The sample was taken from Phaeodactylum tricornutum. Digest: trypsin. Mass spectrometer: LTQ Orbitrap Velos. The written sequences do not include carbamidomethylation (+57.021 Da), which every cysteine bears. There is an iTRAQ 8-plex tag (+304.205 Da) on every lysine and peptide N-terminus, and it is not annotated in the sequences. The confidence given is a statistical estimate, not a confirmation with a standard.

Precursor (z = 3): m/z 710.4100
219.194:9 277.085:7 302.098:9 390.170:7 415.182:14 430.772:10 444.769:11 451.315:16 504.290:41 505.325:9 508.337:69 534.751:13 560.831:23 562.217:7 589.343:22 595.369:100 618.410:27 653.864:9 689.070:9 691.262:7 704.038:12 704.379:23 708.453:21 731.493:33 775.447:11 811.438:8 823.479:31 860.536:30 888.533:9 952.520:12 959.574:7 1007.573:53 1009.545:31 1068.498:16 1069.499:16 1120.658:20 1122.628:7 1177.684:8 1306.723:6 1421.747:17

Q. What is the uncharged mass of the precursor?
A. Computed: 2128.208 Da. Method: (m/z − 1.00728) × 3.

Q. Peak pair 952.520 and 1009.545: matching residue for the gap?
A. The gap comes to 57.025. The residue that fits is glycine (G), residue mass 57.021.

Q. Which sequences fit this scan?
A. SLLLEM[Oxidation]LGQ[Deamidated]DLSGK 0.99

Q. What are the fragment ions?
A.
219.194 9 ?
277.085 7 int(EM[Oxidation])
302.098 9 int(GQ[Deamidated]D)
390.170 7 int(LEM[Oxidation])
415.182 14 int(LGQ[Deamidated]D)
430.772 10 ?
444.769 11 ?
451.315 16 y1
504.290 41 ?
505.325 9 b2
508.337 69 y2
534.751 13 ?
560.831 23 ?
562.217 7 ?
589.343 22 ?
595.369 100 y3
618.410 27 b3
653.864 9 ?
689.070 9 prec-CH4SO^3
691.262 7 ?
704.038 12 ?
704.379 23 ?
708.453 21 y4
731.493 33 b4
775.447 11 ?
811.438 8 ?
823.479 31 y5
860.536 30 b5
888.533 9 ?
952.520 12 y6
959.574 7 ?
1007.573 53 b6
1009.545 31 y7
1068.498 16 ?
1069.499 16 ?
1120.658 20 b7
1122.628 7 y8
1177.684 8 b8
1306.723 6 b9
1421.747 17 b10

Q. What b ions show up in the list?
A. b2, b3, b4, b5, b6, b7, b8, b9 and b10.